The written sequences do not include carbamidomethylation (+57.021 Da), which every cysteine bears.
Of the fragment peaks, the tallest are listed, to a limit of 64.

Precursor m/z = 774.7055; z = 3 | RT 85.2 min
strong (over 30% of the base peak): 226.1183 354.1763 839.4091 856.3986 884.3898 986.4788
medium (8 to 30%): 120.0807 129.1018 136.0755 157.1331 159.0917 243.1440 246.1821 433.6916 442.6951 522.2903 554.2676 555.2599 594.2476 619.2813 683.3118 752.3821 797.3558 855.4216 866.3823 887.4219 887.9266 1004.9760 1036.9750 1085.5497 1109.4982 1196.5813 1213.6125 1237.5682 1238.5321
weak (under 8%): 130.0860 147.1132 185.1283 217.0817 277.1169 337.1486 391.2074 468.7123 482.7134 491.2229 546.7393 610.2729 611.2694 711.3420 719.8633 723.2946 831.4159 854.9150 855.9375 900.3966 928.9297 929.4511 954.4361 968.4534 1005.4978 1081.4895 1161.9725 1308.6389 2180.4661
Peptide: RAYYENSPQQVFSTEFEVK
Match probability: 99%
Mods: none
Formula: C105H152N26O34
Theoretical neutral mass: 2321.0964 Da
Matched intensity: 74%
Bond coverage: 14 of 18
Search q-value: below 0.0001
From protein: Complement C3 (C3, P01024)
Residues: 207-225
Measured neutral mass: 2321.095 Da
Termini: one end was not made by the enzyme
Order not shown by the fragments: R1-Y3, T14-E15, F16-E17
Explained peaks: b7 at 884.3898 | y8 at 986.4788 | a7 at 856.3986 | PQ internal at 226.1183 | y7 at 839.4091 | PQQ internal at 354.1763 | b6 at 797.3558 | b5 at 683.3118 | y9 at 1085.5497 | b9 at 1109.4982 | y1-H2O at 129.1018 | immonium F at 120.0807 | b4 at 554.2676 | b10²⁺ at 619.2813 | b7-H2O at 866.3823 | b10 at 1237.5682 | immonium Y at 136.0755 | y4 at 522.2903 | b9²⁺ at 555.2599 | y6 at 752.3821 | y10 at 1213.6125 | b7²⁺ at 442.6951 | y10-NH3 at 1196.5813 | b7-H2O²⁺ at 433.6916 | y2 at 246.1821 | y12-NH3²⁺ at 711.3420 | b3 at 391.2074 | y1 at 147.1132 | y12²⁺ at 719.8633 | b9-NH3²⁺ at 546.7393 | y1-NH3 at 130.0860 | b8²⁺ at 491.2229 | EF internal at 277.1169 | b10-H2O²⁺ at 610.2729 | b8-NH3²⁺ at 482.7134

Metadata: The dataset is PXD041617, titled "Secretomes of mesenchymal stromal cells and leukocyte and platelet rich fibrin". The material is from Homo sapiens. The proteins were cleaved with trypsin. Instrument = LTQ Orbitrap Elite; fragmentation = HCD.